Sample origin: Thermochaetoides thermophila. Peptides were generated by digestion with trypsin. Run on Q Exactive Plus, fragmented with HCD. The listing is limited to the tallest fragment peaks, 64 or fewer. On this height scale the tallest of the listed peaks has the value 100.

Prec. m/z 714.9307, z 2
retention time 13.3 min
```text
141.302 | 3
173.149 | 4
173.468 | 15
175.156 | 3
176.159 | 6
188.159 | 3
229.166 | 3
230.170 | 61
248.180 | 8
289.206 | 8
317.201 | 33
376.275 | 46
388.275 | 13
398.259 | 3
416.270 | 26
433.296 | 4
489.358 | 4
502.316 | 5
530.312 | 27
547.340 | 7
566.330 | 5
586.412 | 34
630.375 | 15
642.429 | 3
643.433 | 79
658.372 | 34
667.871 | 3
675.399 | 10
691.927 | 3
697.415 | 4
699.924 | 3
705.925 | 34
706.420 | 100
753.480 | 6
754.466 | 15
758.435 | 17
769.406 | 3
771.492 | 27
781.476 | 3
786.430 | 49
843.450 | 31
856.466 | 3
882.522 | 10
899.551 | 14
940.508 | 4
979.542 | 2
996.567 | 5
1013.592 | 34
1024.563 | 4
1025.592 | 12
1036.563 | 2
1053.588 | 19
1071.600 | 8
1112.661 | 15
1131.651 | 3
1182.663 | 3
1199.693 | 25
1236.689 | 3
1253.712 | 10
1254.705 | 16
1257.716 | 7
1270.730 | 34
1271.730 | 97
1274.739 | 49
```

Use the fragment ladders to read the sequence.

The 2+ precursor ion, m/z 714.9307, has neutral mass 1427.847 Da.

We read the y series from the C-terminus, starting from water plus a proton (19.018):
y1 376.275: +357.257 = K(+229.16)
y2 489.358: +113.083 = L/I
y3 586.412: +97.054 = P
y4 643.433: +57.021 = G
y5 771.492: +128.059 = Q
y6 899.551: +128.059 = Q
y7 1013.592: +114.041 = N
y8 1112.661: +99.069 = V
Mass difference, last y ion to MH+: 316.19 = S with the terminal +229.16

Take a proton (1.007) as the start and read the b series from the N-terminus:
b1 317.201: +316.194 = S with the terminal +229.16
b2 416.270: +99.069 = V
b3 530.312: +114.042 = N
b4 658.372: +128.060 = Q
b5 786.430: +128.058 = Q
b6 843.450: +57.020 = G
b7 940.508: +97.058 = P
b8 1053.588: +113.080 = L/I
From the last b ion to the whole peptide (MH+, less water): 357.26 = K(+229.16)

Calculated mass 1427.850 Da; matched peptide [+229.1629]-SVNQQGPLK[+229.1629]. The mass differences alone cannot distinguish L from I.

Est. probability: 0.99
Ions assigned: y1 = 376.275, y2 = 489.358, y3 = 586.412, y4 = 643.433, y5 = 771.492, y6 = 899.551, y7 = 1013.592, y8 = 1112.661, b1 = 317.201, b2 = 416.270, b3 = 530.312, b4 = 658.372, b5 = 786.430, b6 = 843.450, b7 = 940.508, b8 = 1053.588, y5-NH3 = 754.466, y6-NH3 = 882.522, y7-NH3 = 996.567, b2-H2O = 398.259, b5-NH3 = 769.406, b8-NH3 = 1036.563, a1 = 289.206, a2 = 388.275, a3 = 502.316, a4 = 630.375, a5 = 758.435, a8 = 1025.592, prec-H2O++ = 705.925, prec-NH3++ = 706.420, whole tag = 230.170